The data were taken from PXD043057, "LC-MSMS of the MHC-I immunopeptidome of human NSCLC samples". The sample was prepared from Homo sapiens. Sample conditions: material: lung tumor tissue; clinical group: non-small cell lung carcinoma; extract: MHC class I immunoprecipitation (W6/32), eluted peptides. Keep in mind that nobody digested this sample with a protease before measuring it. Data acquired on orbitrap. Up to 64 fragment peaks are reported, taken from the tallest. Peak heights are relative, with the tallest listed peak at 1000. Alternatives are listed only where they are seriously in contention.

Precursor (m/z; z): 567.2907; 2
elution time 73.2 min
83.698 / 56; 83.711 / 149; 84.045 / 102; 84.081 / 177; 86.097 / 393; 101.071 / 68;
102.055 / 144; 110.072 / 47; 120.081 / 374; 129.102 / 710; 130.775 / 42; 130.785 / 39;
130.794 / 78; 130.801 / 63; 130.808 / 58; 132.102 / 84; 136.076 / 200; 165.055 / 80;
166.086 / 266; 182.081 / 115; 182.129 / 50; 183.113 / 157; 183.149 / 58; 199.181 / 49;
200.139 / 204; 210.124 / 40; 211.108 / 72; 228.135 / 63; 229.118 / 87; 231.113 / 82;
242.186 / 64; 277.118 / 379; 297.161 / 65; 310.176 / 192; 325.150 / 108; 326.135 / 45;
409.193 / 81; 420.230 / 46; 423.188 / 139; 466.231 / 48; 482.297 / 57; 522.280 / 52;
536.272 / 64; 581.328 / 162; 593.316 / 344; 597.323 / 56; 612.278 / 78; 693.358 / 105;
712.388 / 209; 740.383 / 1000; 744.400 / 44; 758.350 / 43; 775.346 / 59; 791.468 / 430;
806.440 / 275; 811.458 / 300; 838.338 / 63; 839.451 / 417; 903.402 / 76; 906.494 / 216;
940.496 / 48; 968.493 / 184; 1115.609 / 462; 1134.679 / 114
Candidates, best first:
1) RHDIAFVEF, probability 0.99
Modifications: none
Formula: C53H76N14O14
Calculated monoisotopic mass: 1132.5665 Da
Error: +0.3 ppm
Bonds covered: 6 of 8
Annotated peaks: 740.383 b6, 839.451 b7, 86.097 imm. L/I, 277.118 y2-H2O, 120.081 imm. F, 593.316 b5, 811.458 a7, 166.086 y1, 712.388 a6, 968.493 b8, 102.055 imm. E, 84.045 imm. E-H2O, 409.193 b3, 297.161 b5++, 522.280 b4, 940.496 a8, 110.072 imm. H, 420.230 b7++